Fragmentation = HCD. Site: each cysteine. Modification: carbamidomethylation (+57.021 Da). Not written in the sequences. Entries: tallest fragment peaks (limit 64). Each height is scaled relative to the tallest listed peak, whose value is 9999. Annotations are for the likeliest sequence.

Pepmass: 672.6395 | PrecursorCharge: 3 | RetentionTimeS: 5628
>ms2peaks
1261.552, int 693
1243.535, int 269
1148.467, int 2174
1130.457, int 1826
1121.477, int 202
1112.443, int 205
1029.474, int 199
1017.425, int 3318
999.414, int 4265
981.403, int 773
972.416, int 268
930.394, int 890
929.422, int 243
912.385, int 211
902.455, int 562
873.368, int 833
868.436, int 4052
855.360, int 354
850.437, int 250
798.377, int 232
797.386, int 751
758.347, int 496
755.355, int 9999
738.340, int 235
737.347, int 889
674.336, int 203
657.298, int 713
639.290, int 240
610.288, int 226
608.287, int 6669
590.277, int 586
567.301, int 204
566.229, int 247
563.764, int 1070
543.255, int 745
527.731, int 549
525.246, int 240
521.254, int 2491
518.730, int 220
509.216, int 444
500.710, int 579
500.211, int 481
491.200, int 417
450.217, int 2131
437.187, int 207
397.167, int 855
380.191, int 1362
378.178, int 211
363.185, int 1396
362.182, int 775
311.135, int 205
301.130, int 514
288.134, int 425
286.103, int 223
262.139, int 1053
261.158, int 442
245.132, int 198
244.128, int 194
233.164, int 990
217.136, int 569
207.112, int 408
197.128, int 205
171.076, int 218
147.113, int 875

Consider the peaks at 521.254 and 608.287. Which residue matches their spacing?
The interval measures 87.033 and matches serine (S), residue mass 87.032.

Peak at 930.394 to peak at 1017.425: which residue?
For a gap of 87.031, the match is serine (S), with residue mass 87.032.

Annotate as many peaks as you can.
[(147.113, "y1 +K"), (262.139, "y2 +D"), (363.185, "y3 +T"), (450.217, "y4 +S"), (521.254, "y5 +A"), (608.287, "y6 +S"), (755.355, "y7 +F"), (378.178, "y7^2"), (868.436, "y8 +L"), (380.191, "b3 +ELH"), (543.255, "b4 +Y"), (657.298, "b5 +N"), (758.347, "b6 +T"), (873.368, "b7 +D"), (437.187, "b7^2"), (930.394, "b8 +G"), (1017.425, "b9 +S"), (509.216, "b9^2"), (1148.467, "b10 +M"), (1261.552, "b11 +L"), (244.128, "y2-H2O"), (590.277, "y6-H2O"), (737.347, "y7-H2O"), (850.437, "y8-H2O"), (362.182, "b3-H2O"), (525.246, "b4-H2O"), (639.290, "b5-H2O"), (855.360, "b7-H2O"), (912.385, "b8-H2O"), (999.414, "b9-H2O"), (500.211, "b9-H2O^2"), (1130.457, "b10-H2O"), (566.229, "b10-NH3^2"), (1243.535, "b11-H2O"), (217.136, "internal ML-CO"), (233.164, "internal LF-CO"), (245.132, "internal ML"), (261.158, "internal LF"), (301.130, "internal HY"), (500.710, "b9-H2O^2 M+1")]

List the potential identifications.
ELHYNTDGSMLFSASTDK (confidence 0.99)